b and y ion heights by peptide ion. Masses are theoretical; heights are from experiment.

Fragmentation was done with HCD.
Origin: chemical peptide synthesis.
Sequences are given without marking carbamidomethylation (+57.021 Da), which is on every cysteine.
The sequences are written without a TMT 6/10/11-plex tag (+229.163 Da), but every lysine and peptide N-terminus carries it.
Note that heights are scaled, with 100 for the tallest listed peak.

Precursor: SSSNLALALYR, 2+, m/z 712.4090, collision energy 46
175.119 57% (y1)
317.202 13% (b1)
338.182 11% (y2)
404.234 9% (b2)
451.266 5% (y3)
491.266 14% (b3)
522.303 4% (y4)
605.309 100% (b4)
635.388 3% (y5)
706.425 4% (y6)
718.393 54% (b5)
789.430 61% (b6)
819.509 4% (y7)
902.514 14% (b7)
973.552 6% (b8)
1020.584 3% (y9)
1107.616 2% (y10)
1249.699 2% (b10)

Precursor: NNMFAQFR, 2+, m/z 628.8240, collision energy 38
175.119 100% (y1)
322.187 16% (y2)
344.213 37% (b1)
450.246 9% (y3)
458.256 73% (b2)
521.283 15% (y4)
589.297 94% (b3)
668.352 19% (y5)
736.365 75% (b4)
799.392 16% (y6)
807.402 62% (b5)
913.435 23% (y7)
935.461 40% (b6)

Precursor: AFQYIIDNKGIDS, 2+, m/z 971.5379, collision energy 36
301.207 98% (b1)
448.276 67% (b2)
576.334 100% (b3)
739.398 91% (b4)
748.440 21% (y5)
776.450 35% (b9^2+)
804.961 44% (b10^2+)
852.482 70% (b5)
861.503 23% (b11^2+)
862.483 91% (y6)
919.017 82% (b12^2+)
965.566 31% (b6)
977.510 35% (y7)
1080.593 57% (b7)
1090.594 32% (y8)
1194.636 9% (b8)
1203.678 19% (y9)
1366.742 14% (y10)
1494.800 4% (y11)
1641.869 4% (y12)

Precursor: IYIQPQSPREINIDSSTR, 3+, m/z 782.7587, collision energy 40
175.119 43% (y1)
276.167 6% (y2)
343.254 49% (b1)
363.199 5% (y3)
450.231 100% (y4)
506.318 65% (b2)
565.258 8% (y5)
619.402 45% (b3)
644.336 6% (y11^2+)
656.882 3% (b9^2+)
678.342 7% (y6)
687.852 2% (y12^2+)
721.404 3% (b10^2+)
747.460 46% (b4)
777.946 2% (b11^2+)
792.385 14% (y7)
800.408 9% (y14^2+)
834.967 11% (b12^2+)
864.437 2% (y15^2+)
891.509 1% (b13^2+)
905.469 12% (y8)
920.979 4% (y16^2+)
949.023 13% (b14^2+)
972.572 4% (b6)
992.539 1% (b15^2+)
1002.511 11% (y17^2+)
1034.511 10% (y9)
1086.578 4% (b17^2+)
1668.927 2% (b12)